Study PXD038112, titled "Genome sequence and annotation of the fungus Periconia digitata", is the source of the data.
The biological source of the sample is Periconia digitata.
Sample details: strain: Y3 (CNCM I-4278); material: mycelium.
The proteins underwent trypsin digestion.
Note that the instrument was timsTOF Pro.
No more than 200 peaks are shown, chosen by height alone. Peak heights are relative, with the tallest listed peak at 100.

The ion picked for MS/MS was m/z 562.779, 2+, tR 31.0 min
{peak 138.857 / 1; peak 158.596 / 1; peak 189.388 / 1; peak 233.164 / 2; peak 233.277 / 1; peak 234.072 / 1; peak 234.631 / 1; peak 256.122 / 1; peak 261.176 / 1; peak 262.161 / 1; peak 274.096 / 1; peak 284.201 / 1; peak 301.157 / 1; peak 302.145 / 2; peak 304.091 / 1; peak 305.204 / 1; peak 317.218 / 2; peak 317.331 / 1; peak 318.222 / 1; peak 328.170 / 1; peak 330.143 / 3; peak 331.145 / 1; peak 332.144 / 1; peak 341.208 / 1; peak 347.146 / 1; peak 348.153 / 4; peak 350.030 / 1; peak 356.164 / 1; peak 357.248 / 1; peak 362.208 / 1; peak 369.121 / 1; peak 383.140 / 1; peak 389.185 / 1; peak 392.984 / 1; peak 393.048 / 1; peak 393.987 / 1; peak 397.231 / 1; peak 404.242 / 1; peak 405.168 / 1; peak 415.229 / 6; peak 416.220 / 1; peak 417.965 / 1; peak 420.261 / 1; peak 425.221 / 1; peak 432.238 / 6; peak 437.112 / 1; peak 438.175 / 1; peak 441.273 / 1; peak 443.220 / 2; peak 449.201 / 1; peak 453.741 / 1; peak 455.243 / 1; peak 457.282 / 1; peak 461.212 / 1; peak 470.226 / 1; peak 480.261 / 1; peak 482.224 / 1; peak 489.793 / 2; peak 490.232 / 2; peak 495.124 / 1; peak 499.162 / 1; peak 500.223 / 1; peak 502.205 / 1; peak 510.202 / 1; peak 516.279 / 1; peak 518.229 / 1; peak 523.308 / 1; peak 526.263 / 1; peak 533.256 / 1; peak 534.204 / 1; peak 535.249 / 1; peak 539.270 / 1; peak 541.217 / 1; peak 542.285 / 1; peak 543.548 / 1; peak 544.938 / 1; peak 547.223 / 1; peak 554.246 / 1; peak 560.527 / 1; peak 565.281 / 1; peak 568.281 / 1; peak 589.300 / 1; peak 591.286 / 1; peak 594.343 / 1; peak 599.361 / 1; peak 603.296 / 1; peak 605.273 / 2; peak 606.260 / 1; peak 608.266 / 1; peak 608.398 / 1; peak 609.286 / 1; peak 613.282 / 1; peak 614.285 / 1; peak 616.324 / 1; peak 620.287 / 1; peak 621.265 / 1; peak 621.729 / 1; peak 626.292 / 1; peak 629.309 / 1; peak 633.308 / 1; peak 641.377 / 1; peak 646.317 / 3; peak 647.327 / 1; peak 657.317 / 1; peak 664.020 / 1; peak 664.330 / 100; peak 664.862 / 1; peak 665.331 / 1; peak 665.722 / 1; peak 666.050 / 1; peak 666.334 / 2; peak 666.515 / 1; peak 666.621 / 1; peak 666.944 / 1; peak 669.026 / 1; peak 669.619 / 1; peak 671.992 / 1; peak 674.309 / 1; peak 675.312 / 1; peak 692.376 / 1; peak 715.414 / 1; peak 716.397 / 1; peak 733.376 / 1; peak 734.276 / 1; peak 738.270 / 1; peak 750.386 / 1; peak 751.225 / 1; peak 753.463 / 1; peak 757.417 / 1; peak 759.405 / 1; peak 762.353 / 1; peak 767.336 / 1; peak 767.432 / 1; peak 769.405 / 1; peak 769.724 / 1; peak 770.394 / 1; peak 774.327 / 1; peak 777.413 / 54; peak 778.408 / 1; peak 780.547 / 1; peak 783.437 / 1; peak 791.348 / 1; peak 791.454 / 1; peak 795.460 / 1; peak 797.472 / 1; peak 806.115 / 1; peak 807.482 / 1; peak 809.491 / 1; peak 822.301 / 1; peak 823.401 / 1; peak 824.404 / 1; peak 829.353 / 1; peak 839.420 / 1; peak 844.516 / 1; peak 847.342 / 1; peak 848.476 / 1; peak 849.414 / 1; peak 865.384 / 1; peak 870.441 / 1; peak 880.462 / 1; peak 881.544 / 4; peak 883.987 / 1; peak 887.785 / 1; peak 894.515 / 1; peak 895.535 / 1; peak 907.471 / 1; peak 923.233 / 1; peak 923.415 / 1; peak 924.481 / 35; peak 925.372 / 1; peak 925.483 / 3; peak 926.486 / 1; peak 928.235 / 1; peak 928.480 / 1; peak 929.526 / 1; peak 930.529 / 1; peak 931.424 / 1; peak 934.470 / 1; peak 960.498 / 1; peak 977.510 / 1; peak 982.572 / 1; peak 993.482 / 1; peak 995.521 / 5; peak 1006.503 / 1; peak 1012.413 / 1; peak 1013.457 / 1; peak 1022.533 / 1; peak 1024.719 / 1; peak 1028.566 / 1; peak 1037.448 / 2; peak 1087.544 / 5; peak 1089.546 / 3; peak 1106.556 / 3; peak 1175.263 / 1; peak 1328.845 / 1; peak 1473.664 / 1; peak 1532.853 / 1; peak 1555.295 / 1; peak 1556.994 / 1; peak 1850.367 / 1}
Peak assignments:
317.218: y3
432.238: y4
664.330: y6
777.413: y7
924.481: y8
995.521: y9
348.153: b3
646.317: y6-H2O
759.405: y7-H2O
453.741: y8-H2O²⁺
977.510: y9-H2O
330.143: b3-H2O
362.208: internal FIT
331.145: b3-H2O 13C
665.331: y6 13C
925.483: y8 13C
926.486: y8 13C2
Potential peptides:
1. EAFITMDGLK (0.99)
Elemental formula: C50H81N11O16S
Bond coverage: 6 of 9
Protein: Kinesin-like protein (PDIGIT_LOCUS3882, A0A9W4U9I1)
Organism: Periconia digitata
Measured neutral mass: 1123.543 Da
Order not fixed by the main ion series: T5-M6, G8-K10